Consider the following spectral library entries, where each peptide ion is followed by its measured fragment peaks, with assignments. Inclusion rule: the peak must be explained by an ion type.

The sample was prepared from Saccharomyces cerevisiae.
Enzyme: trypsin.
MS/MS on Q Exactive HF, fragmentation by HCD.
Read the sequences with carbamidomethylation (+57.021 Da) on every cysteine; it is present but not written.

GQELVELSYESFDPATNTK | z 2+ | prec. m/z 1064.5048
147.113/67 y1+
169.061/118 b2-NH3+
169.097/140 int(PA)
186.085/435 b2+
243.132/123 int(EL)
248.159/70 y2+
258.107/84 int(QE)
298.102/142 b3-NH3+
315.126/373 b3+
324.192/72 int(ELV-H2O)
342.202/124 int(ELV)
362.202/136 y3+
384.188/89 int(PATN)
410.201/86 b4-H2O+
428.213/149 b4+
463.246/144 y4+
613.326/152 y6-H2O+
614.314/113 y6-NH3+
631.338/999 y6+
980.464/106 y9+
1359.597/99 y12+
1472.683/93 y13+
Confidence: 99%

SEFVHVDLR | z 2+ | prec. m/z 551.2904
84.045/129 imm E-H2O
86.097/999 imm L/I
88.040/44 imm D
102.056/85 imm E
110.072/511 imm H
112.088/88 imm R-NH3
120.081/790 imm F
158.092/120 y1-NH3+
175.120/487 y1+
189.087/348 a2+
199.073/47 b2-H2O+
209.141/136 int(VH-CO)
217.082/533 b2+
237.135/186 int(VH)
271.178/69 y2-NH3+
288.203/978 y2+
320.183/177 y5++
352.163/142 int(HVD)
364.151/118 b3+
384.203/56 int(FVH)
403.229/97 y3+
502.299/121 y4+
639.358/256 y5+
738.433/97 y6+
885.496/71 y7+
Confidence: 99%